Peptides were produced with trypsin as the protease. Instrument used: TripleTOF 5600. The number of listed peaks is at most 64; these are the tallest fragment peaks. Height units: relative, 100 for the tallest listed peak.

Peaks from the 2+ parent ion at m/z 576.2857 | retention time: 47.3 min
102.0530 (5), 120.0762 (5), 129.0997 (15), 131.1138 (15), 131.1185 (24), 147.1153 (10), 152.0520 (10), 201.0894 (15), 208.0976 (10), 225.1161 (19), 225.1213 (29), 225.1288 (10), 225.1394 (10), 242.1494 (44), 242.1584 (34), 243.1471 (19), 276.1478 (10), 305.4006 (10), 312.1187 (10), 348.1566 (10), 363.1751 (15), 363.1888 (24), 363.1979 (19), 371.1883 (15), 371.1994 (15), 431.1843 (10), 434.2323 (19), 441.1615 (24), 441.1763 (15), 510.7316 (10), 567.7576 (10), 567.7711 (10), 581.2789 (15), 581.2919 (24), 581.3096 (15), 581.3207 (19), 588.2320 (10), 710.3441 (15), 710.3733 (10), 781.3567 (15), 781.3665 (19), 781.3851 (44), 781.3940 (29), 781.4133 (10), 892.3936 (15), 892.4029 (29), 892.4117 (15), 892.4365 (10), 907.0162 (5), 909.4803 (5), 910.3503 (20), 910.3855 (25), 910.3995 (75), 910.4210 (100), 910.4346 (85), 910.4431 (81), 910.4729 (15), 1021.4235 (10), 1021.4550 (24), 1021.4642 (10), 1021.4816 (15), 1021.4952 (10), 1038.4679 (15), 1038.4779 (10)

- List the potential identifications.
  LQEAEFASEK
Assignment confidence: near certain

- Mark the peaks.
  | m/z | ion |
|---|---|
| 147.1153 | y1 |
| 225.1213 | b2-NH3 |
| 242.1494 | b2 |
| 348.1566 | int(AEF) |
| 363.1888 | y3 |
| 371.1883 | b3 |
| 434.2323 | y4 |
| 510.7316 | y9-H2O++ |
| 567.7711 | parent-NH3++ |
| 581.2919 | y5 |
| 710.3441 | y6 |
| 781.3665 | y7 |
| 892.4029 | y8-H2O |
| 910.4210 | y8 |
| 1021.4550 | y9-NH3 |
| 1038.4779 | y9 |

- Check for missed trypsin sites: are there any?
  No site was missed.

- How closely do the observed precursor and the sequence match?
  Calculation gives m/z 576.2826, hence an error of +5.4 ppm.

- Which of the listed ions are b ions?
  b2 and b3.